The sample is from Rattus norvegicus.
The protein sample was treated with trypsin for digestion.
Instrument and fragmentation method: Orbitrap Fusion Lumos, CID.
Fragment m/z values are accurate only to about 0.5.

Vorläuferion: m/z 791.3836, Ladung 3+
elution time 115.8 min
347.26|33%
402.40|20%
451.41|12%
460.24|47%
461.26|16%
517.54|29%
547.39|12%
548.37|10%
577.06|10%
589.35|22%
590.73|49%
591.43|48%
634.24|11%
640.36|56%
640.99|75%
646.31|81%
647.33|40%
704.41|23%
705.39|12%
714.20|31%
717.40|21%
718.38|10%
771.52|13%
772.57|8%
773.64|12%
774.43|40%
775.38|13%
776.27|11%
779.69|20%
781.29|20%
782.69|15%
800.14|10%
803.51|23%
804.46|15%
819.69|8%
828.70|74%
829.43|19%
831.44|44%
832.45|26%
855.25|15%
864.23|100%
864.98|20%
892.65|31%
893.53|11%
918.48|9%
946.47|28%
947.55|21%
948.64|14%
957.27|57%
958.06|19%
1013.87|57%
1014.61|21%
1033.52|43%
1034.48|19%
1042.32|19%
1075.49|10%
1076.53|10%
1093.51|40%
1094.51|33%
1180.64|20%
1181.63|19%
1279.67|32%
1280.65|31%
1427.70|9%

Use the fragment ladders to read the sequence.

Converting the precursor at m/z 791.3836 (3+) to neutral mass gives 2371.129 Da.

Take water plus a proton (19.018) as the start and read the y series from the C-terminus:
y(n) 347.26: +328.24 = an unassigned stretch
y(n) 460.24: +112.98 = L/I
y(n) 589.35: +129.11 = E
y(n) 646.31: +56.96 = G
y(n) 717.40: +71.09 = A
y(n) 774.43: +57.03 = G
y(n) 831.44: +57.01 = G
y(n) 946.47: +115.03 = D
y(n) 1093.51: +147.04 = F
The whole peptide (MH+) lies 1278.63 above the last y ion, matching an unassigned stretch

Take a proton (1.007) as the start and read the b series from the N-terminus:
b(n) 591.43: +590.42 = an unassigned stretch
b(n) 704.41: +112.98 = L/I
b(n) 803.51: +99.10 = V
b(n) 918.48: +114.97 = D
b(n) 1033.52: +115.04 = D
b(n) 1180.64: +147.12 = F
b(n) 1279.67: +99.03 = V

Result: [590.42 Da]LVDDFVFDGGAGEL[328.24 Da], incomplete where a mass is shown. Mass does not tell L from I, so L stands for either.

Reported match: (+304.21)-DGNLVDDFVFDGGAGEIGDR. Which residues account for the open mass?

(+304.21)-DGN weighs 590.298, for the gap of 590.42.
GDR weighs 328.150, for the gap of 328.24.
Whole peptide: calculated 2371.125 Da, measured 2371.129.

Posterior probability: 99%
Annotation: 347.26 -> y3+ +GDR, 460.24 -> y4+ +I, 589.35 -> y5+ +E, 646.31 -> y6+ +G, 717.40 -> y7+ +A, 774.43 -> y8+ +G, 831.44 -> y9+ +G, 946.47 -> y10+ +D, 1093.51 -> y11+ +F, 547.39 -> y11++, 591.43 -> b3+ +(+304.21)-DGN, 704.41 -> b4+ +L, 803.51 -> b5+ +V, 402.40 -> b5++, 918.48 -> b6+ +D, 1033.52 -> b7+ +D, 1180.64 -> b8+ +F, 1279.67 -> b9+ +V, 714.20 -> b10++ +F, 771.52 -> b11++ +D, 800.14 -> b12++ +G, 828.70 -> b13++ +G, 864.23 -> b14++ +A, 892.65 -> b15++ +G, 957.27 -> b16++ +E, 1013.87 -> b17++ +I, 1042.32 -> b18++ +G, 1075.49 -> y11-H2O+, 819.69 -> b13-H2O++, 461.26 -> y4+ iso1, 647.33 -> y6+ iso1, 705.39 -> b4+ iso1, 718.38 -> y7+ iso1, 775.38 -> y8+ iso1, 832.45 -> y9+ iso1, 947.55 -> y10+ iso1, 1034.48 -> b7+ iso1, 1094.51 -> y11+ iso1, 1181.63 -> b8+ iso1, 1280.65 -> b9+ iso1